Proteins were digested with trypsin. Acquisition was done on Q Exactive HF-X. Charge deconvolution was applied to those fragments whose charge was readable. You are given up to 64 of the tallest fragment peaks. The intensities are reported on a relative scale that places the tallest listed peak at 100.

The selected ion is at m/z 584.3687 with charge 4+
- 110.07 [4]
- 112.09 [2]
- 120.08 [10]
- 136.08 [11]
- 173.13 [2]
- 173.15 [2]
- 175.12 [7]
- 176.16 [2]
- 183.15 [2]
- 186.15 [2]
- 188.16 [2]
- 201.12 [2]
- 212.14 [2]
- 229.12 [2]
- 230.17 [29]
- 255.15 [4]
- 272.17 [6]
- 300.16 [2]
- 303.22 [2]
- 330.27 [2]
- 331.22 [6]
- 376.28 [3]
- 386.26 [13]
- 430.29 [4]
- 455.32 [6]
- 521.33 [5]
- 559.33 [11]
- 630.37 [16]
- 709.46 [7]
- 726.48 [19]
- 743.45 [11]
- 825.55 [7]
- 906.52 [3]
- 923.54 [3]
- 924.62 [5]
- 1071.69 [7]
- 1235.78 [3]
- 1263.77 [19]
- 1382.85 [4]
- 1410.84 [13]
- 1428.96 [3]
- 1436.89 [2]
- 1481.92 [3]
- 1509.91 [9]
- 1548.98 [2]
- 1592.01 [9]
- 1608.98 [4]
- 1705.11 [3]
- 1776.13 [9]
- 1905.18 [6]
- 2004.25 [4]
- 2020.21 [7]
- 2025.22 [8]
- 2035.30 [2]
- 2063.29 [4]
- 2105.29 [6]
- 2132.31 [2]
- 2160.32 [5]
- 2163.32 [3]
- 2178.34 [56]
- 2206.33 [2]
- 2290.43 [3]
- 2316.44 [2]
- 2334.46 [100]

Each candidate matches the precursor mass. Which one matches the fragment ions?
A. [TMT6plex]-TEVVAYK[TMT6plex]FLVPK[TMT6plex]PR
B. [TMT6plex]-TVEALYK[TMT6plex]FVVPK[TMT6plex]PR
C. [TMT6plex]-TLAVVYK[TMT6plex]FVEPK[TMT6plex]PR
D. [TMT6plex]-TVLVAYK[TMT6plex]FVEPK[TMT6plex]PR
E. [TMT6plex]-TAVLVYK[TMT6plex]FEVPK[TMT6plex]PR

Option B. Compare the matched b and y ions: 12 for A, 23 for B, 8 for C, 10 for D and 10 for E.

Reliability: 99%
Ion assignments: 2334.46 precursor | 230.17 tag ion | 1263.77 b7 | 726.48 y4 | 630.37 b4 | 1410.84 b8 | 743.45 b5 | 559.33 b3 | 136.08 imm. Y | 120.08 imm. F | 1776.13 y11 | 1592.01 y9 | 1509.91 b9 | 709.46 y4-NH3 | 825.55 y5 | 175.12 y1 | 1071.69 y7 | 455.32 internal-PK[TMT6plex] | 272.17 y2 | 331.22 b1 | 1905.18 y12 | 924.62 y6 | 521.33 internal-YK[TMT6plex] | 430.29 b2 | 1608.98 b10 | 255.15 y2-NH3 | 2004.25 y13 | 2063.29 b12 | 1382.85 a8 | 906.52 b6 | 1428.96 y8 | 1235.78 a7 | 1481.92 a9 | 1705.11 y10 | 2035.30 a12 | 112.09 imm. R-NH3 | 303.22 a1 | 300.16 internal-VEA | 229.12 internal-VE | 201.12 internal-VE-CO